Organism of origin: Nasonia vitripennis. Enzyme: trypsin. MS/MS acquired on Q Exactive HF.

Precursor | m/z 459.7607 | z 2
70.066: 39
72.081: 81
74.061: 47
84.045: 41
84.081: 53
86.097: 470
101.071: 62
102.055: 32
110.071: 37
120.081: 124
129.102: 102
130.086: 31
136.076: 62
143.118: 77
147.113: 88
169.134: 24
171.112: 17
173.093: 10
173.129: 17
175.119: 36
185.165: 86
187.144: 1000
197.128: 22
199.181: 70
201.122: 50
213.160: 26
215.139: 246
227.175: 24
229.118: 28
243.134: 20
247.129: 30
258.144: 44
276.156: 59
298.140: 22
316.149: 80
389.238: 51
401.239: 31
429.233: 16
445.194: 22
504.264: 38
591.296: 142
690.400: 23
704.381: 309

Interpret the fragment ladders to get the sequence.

The precursor has m/z 459.7607 and charge 2+, which gives a neutral mass of 917.507 Da.

y ladder, starting at 19.018 for water plus a proton, read from the C-terminus:
y1 147.113: +128.095 = K
y2 276.156: +129.043 = E
y3 389.238: +113.082 = L/I
y4 504.264: +115.026 = D
y5 591.296: +87.032 = S
y6 704.381: +113.085 = L/I
Intact peptide (MH+) less the final y ion: 214.13 = maybe L/I + T; order not shown

The steps fix [gap 214.13]LSDLEK, where a mass stands for residues that they leave open. L stands for leucine or isoleucine, which have the same mass.

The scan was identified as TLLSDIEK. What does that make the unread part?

TL accounts for the 214.13 gap (calc. 214.132).
Its calculated mass is 917.507 Da, and the precursor gives 917.507.

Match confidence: very strong
Peak labels:
187.14 a2
86.10 immonium L/I
704.38 y6
215.14 b2
591.30 y5
129.10 y1-H2O
147.11 y1
316.15 int. LSD
199.18 int. LL-CO
276.16 y2
84.08 immonium K-NH3
389.24 y3
201.12 int. LS
74.06 a1
258.14 y2-H2O
84.05 immonium E-H2O
504.26 y4
102.06 immonium E
130.09 y1-NH3
229.12 int. DI
227.18 int. LL
445.19 int. SDIE
298.14 int. LSD-H2O
197.13 b2-H2O
243.13 int. IE
173.13 int. LS-CO
429.23 int. LLSD